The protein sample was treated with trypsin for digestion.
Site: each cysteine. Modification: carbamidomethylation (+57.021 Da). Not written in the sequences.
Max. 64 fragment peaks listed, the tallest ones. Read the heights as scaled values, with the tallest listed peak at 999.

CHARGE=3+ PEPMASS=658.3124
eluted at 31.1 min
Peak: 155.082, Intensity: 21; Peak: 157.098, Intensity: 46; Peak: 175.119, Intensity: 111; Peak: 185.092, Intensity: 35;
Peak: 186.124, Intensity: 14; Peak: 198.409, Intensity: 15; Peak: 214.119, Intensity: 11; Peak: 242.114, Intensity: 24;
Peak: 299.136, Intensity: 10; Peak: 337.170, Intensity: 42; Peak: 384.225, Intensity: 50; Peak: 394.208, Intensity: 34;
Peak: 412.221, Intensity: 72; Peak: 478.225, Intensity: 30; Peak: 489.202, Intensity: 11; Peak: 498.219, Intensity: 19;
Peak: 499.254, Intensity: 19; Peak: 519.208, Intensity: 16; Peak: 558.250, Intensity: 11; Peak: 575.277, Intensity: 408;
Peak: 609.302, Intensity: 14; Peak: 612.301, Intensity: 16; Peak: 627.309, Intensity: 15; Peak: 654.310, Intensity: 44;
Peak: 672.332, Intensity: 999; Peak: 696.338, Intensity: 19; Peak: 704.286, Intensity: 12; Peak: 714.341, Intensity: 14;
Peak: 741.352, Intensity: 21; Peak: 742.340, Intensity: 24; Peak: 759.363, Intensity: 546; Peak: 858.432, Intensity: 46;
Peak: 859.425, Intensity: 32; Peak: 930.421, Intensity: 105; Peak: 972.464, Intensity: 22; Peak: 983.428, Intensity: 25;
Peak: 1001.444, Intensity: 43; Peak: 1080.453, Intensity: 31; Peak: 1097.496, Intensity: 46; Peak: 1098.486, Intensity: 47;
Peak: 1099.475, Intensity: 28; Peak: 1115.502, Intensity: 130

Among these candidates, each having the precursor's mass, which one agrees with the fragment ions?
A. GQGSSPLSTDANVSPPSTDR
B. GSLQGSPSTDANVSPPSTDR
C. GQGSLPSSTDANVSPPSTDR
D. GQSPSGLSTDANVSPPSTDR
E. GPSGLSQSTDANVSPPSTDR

E
Matches among the b and y ions: 12 for A, 12 for B, 12 for C, 12 for D and 17 for E.

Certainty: very high, 99%
Ions assigned: y1 = 175.119 | y4 = 478.225 | y5 = 575.277 | y6 = 672.332 | y7 = 759.363 | y8 = 858.432 | y9 = 972.464 | b2 = 155.082 | b3 = 242.114 | b4 = 299.136 | b5 = 412.221 | b6 = 499.254 | b7 = 627.309 | b8 = 714.341 | b10 = 930.421 | b11 = 1001.444 | b12 = 1115.502 | y5-17 = 558.250 | y7-18 = 741.352 | y7-17 = 742.340 | b5-18 = 394.208 | b7-18 = 609.302 | b8-18 = 696.338 | b12-18 = 1097.496 | a3 = 214.119 | a5 = 384.225 | int. PS-28 = 157.098 | int. PS = 185.092 | int. PPSTD = 498.219